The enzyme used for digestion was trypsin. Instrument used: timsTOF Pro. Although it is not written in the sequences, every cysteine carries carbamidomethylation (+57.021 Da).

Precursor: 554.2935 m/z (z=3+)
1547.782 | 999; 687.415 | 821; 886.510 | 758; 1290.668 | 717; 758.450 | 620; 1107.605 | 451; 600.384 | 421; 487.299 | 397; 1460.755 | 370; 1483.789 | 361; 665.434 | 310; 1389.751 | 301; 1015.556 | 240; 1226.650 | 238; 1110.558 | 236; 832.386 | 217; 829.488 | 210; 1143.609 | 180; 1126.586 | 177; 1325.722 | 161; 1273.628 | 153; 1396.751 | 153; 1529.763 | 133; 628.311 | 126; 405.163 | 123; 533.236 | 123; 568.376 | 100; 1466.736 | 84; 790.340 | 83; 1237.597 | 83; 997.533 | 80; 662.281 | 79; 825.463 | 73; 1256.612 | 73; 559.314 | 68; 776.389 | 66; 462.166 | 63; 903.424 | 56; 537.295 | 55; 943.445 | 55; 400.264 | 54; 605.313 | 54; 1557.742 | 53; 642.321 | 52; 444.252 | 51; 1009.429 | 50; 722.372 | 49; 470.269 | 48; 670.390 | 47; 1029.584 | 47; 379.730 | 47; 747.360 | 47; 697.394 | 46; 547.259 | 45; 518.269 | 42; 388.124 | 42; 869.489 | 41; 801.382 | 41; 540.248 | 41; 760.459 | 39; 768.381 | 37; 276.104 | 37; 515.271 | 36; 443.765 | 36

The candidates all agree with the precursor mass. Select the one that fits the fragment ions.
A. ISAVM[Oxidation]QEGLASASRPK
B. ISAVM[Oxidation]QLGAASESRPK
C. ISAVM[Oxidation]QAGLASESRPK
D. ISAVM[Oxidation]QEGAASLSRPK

ISAVM[Oxidation]QEGAASLSRPK (D).

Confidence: 99%
Peak identities: y7^2 = 379.730, y3 = 400.264, y9^2 = 443.765, M[Oxidation]QEG internal = 462.166, y4-NH3 = 470.269, y4 = 487.299, b5 = 518.269, y5 = 600.384, b6-H2O = 628.311, y6-NH3 = 670.390, y6 = 687.415, y14-NH3^2 = 722.372, y7 = 758.450, y8 = 829.488, b8 = 832.386, y9-NH3 = 869.489, y9 = 886.510, b9 = 903.424, y10-H2O = 997.533, y10 = 1015.556, y11-NH3 = 1126.586, y11 = 1143.609, y12-CH4SO = 1226.650, y12-NH3 = 1273.628, y13-CH4SO = 1325.722, y14-CH4SO = 1396.751, y14 = 1460.755, y15-CH4SO = 1483.789, y15-H2O = 1529.763, y15 = 1547.782